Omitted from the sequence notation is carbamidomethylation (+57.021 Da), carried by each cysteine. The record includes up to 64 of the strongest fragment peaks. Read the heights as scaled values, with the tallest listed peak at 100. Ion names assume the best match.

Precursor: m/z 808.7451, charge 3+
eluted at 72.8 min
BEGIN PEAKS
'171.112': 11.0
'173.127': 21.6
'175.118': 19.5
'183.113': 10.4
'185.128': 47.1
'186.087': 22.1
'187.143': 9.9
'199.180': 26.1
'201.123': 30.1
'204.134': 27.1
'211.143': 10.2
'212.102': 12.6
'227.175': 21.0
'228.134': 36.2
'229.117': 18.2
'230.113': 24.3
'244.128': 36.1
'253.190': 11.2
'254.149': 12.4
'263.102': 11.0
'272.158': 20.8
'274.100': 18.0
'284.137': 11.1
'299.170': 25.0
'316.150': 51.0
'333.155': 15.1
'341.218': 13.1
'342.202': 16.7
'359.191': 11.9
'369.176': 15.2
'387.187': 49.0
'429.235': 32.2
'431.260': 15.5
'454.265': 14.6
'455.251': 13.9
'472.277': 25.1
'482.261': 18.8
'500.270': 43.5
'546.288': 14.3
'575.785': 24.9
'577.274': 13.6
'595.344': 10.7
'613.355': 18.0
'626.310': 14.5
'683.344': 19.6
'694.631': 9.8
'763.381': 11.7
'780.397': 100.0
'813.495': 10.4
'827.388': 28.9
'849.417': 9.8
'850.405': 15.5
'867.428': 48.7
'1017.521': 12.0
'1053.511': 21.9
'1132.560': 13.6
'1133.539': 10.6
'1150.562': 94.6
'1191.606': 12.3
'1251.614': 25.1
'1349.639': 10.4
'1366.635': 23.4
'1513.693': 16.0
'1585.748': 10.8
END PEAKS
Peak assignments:
mz,ion
204.134,y(2)
431.260,y(4)
546.288,y(5)
683.344,y(6)
780.397,y(7)
867.428,y(8)
1053.511,y(9)
1150.562,y(10)
575.785,y(10)²⁺
1251.614,y(11)
626.310,y(11)²⁺
1366.635,y(12)
1513.693,y(13)
185.128,b(2)
272.158,b(3)
387.187,b(4)
500.270,b(5)
613.355,b(6)
849.417,y(8)-H2O
850.405,y(8)-NH3
1132.560,y(10)-H2O
1133.539,y(10)-NH3
254.149,b(3)-H2O
369.176,b(4)-H2O
482.261,b(5)-H2O
595.344,b(6)-H2O
359.191,a(4)
472.277,a(5)
171.112,internal LG
186.087,internal NA
199.180,internal LI-CO
201.123,internal DL-CO
227.175,internal LI
228.134,internal IN
229.117,internal DL
263.102,internal FD
274.100,internal ASD
284.137,internal PW
299.170,internal INA
316.150,internal SDL
333.155,internal NAF
341.218,internal IIN
342.202,internal DLI
429.235,internal SDLI
577.274,internal PHDNL
Call: LASDLIINAFDTPWSPHDNLGK, firm, 99%
PTMs: none
Theoretical neutral mass: 2423.2121 Da
Bonds covered: 16 of 21
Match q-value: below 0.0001
Organism: Phaeodactylum tricornutum
Stretches of unproven order: L1-A2, I7-A9, N19-L20, G21-K22

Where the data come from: The sample originates from Phaeodactylum tricornutum. Conditions of this sample: material: cells. Proteins were subjected to digestion with trypsin. Acquired on Q Exactive Plus.